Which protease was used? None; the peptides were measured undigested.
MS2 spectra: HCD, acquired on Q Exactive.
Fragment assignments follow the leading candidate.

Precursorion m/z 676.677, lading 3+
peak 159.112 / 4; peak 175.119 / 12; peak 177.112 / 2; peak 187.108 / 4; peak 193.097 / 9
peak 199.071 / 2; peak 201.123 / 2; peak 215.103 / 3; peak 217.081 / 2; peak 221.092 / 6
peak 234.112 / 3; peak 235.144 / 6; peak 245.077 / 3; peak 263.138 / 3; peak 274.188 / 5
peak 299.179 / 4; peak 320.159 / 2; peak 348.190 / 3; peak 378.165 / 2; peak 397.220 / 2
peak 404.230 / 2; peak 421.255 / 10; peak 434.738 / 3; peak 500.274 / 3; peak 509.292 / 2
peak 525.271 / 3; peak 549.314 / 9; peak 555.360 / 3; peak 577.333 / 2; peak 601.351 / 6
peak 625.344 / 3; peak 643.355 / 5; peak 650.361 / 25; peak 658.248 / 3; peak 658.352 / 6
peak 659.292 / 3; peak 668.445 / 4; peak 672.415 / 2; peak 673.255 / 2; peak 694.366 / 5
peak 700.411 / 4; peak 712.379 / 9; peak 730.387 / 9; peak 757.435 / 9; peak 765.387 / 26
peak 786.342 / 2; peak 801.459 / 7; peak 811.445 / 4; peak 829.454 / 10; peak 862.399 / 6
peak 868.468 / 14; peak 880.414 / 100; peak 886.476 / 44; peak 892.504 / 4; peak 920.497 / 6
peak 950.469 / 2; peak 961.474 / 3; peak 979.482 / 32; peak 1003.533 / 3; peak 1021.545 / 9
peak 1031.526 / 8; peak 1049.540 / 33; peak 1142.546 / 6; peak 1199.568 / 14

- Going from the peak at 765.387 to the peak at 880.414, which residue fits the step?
  The distance between the peaks is 115.027, which fits the residue mass of aspartate (D), 115.027.

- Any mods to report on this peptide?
  The answer is no.

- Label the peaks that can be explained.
  175.119 y1 +R | 274.188 y2 +V | 421.255 y3 +F | 549.314 y4 +Q | 650.361 y5 +T | 765.387 y6 +D | 880.414 y7 +D | 979.482 y8 +V | 1142.546 y9 +Y | 1199.568 y10 +G | 643.355 b5 | 730.387 b6 +S | 829.454 b7 +V | 886.476 b8 +G | 1049.540 b9 +Y | 525.271 b9^2+ | 404.230 y3-NH3 | 862.399 y7-H2O | 961.474 y8-H2O | 625.344 b5-H2O | 712.379 b6-H2O | 811.445 b7-H2O | 868.468 b8-H2O | 434.738 b8-H2O^2+ | 1031.526 b9-H2O | 801.459 a7 | 1021.545 a9 | 159.112 int SV-CO | 187.108 int SV | 193.097 int GY-CO | 199.071 int DT-H2O | 201.123 int IS | 215.103 int VD | 217.081 int DT | 221.092 int GY | 235.144 int YV-CO | 263.138 int YV | 320.159 int VGY | 348.190 int FIS | 378.165 int YVD | 700.411 int PRFISV

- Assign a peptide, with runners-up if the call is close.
  EPRFISVGYVDDTQFVR
Conf.: 99%

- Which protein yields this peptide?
  HLA class I histocompatibility antigen, B alpha chain (HLA-B, P01889), residues 43 to 59; number of other genes with the same peptide: 3.

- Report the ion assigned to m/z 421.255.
  The ion observed at m/z 421.255 is y3. It represents the last 3 residues (FVR), charge 1+.

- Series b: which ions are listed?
  b5, b6, b7, b8 and b9.

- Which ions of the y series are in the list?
  y1, y2, y3, y4, y5, y6, y7, y8, y9 and y10.